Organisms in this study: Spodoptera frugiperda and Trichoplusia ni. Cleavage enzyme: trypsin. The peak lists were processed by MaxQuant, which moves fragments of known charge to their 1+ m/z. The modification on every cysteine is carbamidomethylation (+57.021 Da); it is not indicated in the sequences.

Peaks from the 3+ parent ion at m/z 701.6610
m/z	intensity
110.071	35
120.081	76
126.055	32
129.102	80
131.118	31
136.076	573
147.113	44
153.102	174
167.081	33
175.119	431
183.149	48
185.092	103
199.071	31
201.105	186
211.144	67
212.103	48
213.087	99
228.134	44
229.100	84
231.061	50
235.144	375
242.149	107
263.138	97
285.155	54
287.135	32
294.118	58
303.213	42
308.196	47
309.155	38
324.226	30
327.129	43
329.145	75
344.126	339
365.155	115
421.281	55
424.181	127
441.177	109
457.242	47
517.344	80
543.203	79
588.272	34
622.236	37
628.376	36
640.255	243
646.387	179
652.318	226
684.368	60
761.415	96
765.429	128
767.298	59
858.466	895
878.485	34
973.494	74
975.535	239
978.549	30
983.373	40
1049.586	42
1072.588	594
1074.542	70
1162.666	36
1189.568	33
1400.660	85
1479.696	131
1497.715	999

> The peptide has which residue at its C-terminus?
Arginine [R].

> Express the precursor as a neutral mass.
Taking the proton mass 1.00728 off the m/z and then multiplying by 3 gives 2101.961 Da.

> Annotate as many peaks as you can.
1497.715	y13
858.466	y7
136.076	Y immonium
175.119	y1
235.144	a2
344.126	int. PMD
640.255	int. PPNDTD
201.105	int. PM-CO
646.387	y5
1479.696	y13-H2O
424.181	int. DPPN
441.177	int. PMDP
185.092	int. DP-CO
213.087	int. DP
263.138	b2
761.415	y6
1400.660	y12
229.100	int. PM
517.344	y4
543.203	int. PNDTD
973.494	y8
1074.542	y9
212.103	int. PN
327.129	int. PND
303.213	y2
309.155	int. PPN
628.376	y5-H2O
1189.568	y10

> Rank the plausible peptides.
* VYPMDPPNDTDPDETIKR (99%)

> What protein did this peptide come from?
Tropomodulin-1 isoform X1 (LOC118281560, A0A9R0DK05, Spodoptera frugiperda), residues 225 to 242; number of other genes with the same peptide: 1.

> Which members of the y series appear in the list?
y1, y2, y4, y5, y6, y7, y8, y9, y10, y12 and y13.

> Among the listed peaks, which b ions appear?
b2.

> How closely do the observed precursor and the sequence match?
The error is -0.7 ppm relative to the theoretical m/z of 701.6615.